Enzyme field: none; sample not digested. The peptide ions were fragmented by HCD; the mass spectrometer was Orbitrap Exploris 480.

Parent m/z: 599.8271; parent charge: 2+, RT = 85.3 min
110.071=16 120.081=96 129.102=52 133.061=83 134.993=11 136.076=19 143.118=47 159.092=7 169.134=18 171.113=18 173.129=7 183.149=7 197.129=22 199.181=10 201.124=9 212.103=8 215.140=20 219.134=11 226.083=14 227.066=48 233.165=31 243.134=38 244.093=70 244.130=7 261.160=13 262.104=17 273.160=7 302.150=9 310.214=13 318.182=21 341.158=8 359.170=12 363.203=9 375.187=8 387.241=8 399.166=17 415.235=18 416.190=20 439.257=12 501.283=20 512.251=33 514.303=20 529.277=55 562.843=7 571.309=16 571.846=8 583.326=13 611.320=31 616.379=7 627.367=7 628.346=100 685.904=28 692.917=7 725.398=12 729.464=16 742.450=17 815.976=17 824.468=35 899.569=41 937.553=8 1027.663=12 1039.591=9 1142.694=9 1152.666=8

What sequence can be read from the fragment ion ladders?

At charge 2+, a precursor m/z of 599.8271 gives a neutral mass of 1197.640 Da.

y ladder as read from the C-terminus, with water plus a proton (19.018) as the base:
y1 133.061: +114.043 = N
y2 262.104: +129.043 = E
y3 375.187: +113.083 = L/I
y5 571.309: +196.122 = possibly P + V (order not shown)
MH+ minus the last y ion: 627.34 = residues left unassigned

Here is the b series, read from the N-terminus and starting from a proton (1.007):
b2 212.103: +211.096 = possibly N + P (order not shown)
b3 359.170: +147.067 = F
b4 416.190: +57.020 = G
b5 529.277: +113.087 = L/I
b6 628.346: +99.069 = V
b7 725.398: +97.052 = P
b8 824.468: +99.070 = V
b9 937.553: +113.085 = L/I
Mass difference, last b ion to MH+ minus H2O: 243.08 = possibly D + Q, or E + N, or G + W (order not shown)

That gives [211.096 Da]FGLVPVLEN; these steps do not settle the rest. Each L may be isoleucine.

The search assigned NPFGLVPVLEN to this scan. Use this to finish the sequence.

Gap 211.096 -> NP (211.096)
Its calculated mass is 1197.639 Da, and the precursor gives 1197.640.

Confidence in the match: near certain
Fragment annotation: 133.061 (y1) | 262.104 (y2) | 375.187 (y3) | 571.309 (y5) | 212.103 (b2) | 359.170 (b3) | 416.190 (b4) | 529.277 (b5) | 628.346 (b6) | 725.398 (b7) | 824.468 (b8) | 937.553 (b9) | 244.093 (y2-H2O) | 341.158 (b3-H2O) | 399.166 (b4-NH3) | 512.251 (b5-NH3) | 611.320 (b6-NH3) | 501.283 (a5) | 143.118 (int GL-CO) | 169.134 (int VP-CO) | 171.113 (int GL) | 197.129 (int VP) | 215.140 (int LE-CO) | 243.134 (int LE) | 302.150 (int PFG) | 310.214 (int LVP) | 318.182 (int FGL) | 415.235 (int PFGL) | 439.257 (int PVLE) | 514.303 (int PFGLV) | 120.081 (F immonium)